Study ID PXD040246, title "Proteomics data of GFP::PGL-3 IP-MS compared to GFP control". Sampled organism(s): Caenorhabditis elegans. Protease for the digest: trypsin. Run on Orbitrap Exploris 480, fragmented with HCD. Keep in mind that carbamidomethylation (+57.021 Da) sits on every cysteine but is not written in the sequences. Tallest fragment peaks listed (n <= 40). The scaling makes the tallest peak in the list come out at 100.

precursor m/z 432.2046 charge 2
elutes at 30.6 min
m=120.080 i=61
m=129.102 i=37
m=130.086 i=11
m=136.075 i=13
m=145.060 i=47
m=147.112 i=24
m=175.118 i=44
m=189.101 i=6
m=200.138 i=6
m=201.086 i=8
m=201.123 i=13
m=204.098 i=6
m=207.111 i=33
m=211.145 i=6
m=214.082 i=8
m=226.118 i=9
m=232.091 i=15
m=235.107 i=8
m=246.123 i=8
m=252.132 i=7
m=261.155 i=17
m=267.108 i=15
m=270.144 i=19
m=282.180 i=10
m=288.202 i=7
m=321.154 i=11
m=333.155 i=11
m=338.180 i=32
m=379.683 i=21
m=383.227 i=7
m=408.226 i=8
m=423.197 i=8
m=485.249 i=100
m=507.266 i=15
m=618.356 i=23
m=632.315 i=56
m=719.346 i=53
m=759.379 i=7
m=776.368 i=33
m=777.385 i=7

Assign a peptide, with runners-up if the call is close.
1) SGSFFYR, 99%

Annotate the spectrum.
120.080	F immonium
136.075	Y immonium
145.060	b2
175.118	y1
204.098	a3
207.111	int(SF-CO)
214.082	b3-H2O
232.091	b3
235.107	int(SF)
321.154	y2-NH3
338.180	y2
379.683	y6-H2O^2+
423.197	prec-H2O^2+
485.249	y3
632.315	y4
719.346	y5
776.368	y6

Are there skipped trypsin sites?
Missed cleavages: none.

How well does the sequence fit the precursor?
Theoretical m/z 432.2060; mass error -3.1 ppm.

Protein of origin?
1-phosphatidylinositol-3-phosphate 5-kinase (ppk-3, A0A8D9I628), residues 1268 to 1274.

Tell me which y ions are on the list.
y1, y2, y3, y4, y5 and y6.